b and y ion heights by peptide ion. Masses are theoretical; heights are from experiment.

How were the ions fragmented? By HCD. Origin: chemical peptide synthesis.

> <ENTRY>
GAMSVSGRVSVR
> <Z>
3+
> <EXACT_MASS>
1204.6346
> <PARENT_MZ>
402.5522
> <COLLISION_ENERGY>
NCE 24
      Peak         MZ       Int.        ion
===========================================
         1    129.066      0.055         b2
         2    175.119      0.025         y1
         3    260.106      0.012         b3
         4    337.209      0.021       y6^2
         5    347.138      0.006         b4
         6    380.725      0.129       y7^2
         7    430.259      0.196       y8^2
         8    473.775      1.000       y9^2
         9    539.295      0.772      y10^2

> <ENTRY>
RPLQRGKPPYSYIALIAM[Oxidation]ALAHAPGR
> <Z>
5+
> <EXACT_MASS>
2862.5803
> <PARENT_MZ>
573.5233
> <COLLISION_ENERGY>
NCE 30
      Peak         MZ       Int.        ion
===========================================
         1    175.119      0.136         y1
         2    329.193      0.315         y3
         3    375.206      0.062      y11^3
         4    398.568      0.066      b10^3
         5    400.230      0.316         y4
         6    427.579      0.084      b11^3
         7    470.245      0.185       y9^2
         8    481.933      0.304      b12^3
         9    505.764      0.655      y10^2
        10    519.628      0.273      b13^3
        11    537.289      0.324         y5
        12    543.307      0.126      b14^3
        13    562.306      0.783      y11^2
        14    608.326      0.259         y6
        15    618.848      0.555      y12^2
        16    640.865      0.099      b11^2
        17    654.366      1.000      y13^2
        18    710.908      0.254      y14^2
        19    721.410      0.176         y7
        20    722.396      0.767      b12^2
        21    778.938      0.234      b13^2
        22    792.440      0.167      y15^2
        23    792.448      0.167         y8
        24    814.457      0.417      b14^2
        25    835.956      0.104      y16^2
        26    870.999      0.152      b15^2
        27    939.483      0.110         y9

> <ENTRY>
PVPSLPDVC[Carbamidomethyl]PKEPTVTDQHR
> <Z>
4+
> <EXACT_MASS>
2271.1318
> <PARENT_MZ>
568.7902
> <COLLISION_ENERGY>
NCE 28
      Peak         MZ       Int.        ion
===========================================
         1    175.119      0.078         y1
         2    197.128      0.421         b2
         3    328.659      0.080       y5^2
         4    378.193      0.021       y6^2
         5    440.236      0.125         y3
         6    477.244      0.135       y8^2
         7    522.928      0.062      y13^3
         8    555.263      0.105         y4
         9    593.621      0.367      y15^3
        10    631.316      0.130      y16^3
        11    654.339      0.182      y11^2
        12    656.311      0.256         y5
        13    660.327      0.070      y17^3
        14    660.337      0.070      b12^2
        15    692.677      0.734      y18^3
        16    708.863      0.109      b13^2
        17    734.354      0.076      y12^2
        18    755.379      0.139         y6
        19    759.387      0.062      b14^2
        20    783.888      0.164      y13^2
        21    841.402      0.080      y14^2
        22    856.427      0.064         y7
        23    889.928      1.000      y15^2
        24    946.470      0.130      y16^2
        25    953.480      0.151         y8
        26    989.986      0.197      y17^2
        27   1082.522      0.064         y9
        28   1307.670      0.029        y11